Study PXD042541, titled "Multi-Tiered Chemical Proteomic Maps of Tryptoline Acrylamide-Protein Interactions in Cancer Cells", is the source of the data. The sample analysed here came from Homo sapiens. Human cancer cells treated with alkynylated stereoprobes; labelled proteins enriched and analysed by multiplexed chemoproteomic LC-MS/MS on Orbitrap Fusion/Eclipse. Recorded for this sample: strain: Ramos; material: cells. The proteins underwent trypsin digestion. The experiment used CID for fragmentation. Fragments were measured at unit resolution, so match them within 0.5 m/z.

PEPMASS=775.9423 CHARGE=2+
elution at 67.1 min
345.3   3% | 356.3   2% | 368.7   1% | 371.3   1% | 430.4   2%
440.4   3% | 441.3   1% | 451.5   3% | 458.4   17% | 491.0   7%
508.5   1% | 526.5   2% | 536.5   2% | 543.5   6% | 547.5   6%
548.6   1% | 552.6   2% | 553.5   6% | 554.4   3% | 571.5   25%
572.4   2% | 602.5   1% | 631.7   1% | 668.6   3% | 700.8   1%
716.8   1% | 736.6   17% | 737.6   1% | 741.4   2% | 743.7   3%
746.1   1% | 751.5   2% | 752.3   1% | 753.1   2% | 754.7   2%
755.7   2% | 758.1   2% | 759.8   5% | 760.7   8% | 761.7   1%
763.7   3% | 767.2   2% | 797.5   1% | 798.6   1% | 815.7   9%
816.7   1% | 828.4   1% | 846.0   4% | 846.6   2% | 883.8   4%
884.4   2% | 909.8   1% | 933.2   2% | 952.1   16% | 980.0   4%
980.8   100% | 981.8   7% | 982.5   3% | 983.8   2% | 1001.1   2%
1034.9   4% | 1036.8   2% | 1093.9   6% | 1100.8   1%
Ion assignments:
  451.5 y1
  736.6 y4
  883.8 y5
  980.8 y6
  491.0 y6++
  1093.9 y7
  547.5 y7++
  345.3 b3
  458.4 b4
  571.5 b5
  668.6 b6
  815.7 b7
  440.4 b4-H2O
  553.5 b5-H2O
  543.5 a5
  767.2 precursor-H2O++
  572.4 b5 isotope
  737.6 y4 isotope
  816.7 b7 isotope
Leading candidate: SQEIIPFPSTK[TMTpro] (confidence 99%)
Share of listed intensity explained: 66%
Organism: Homo sapiens
Observed mass: 1549.870 Da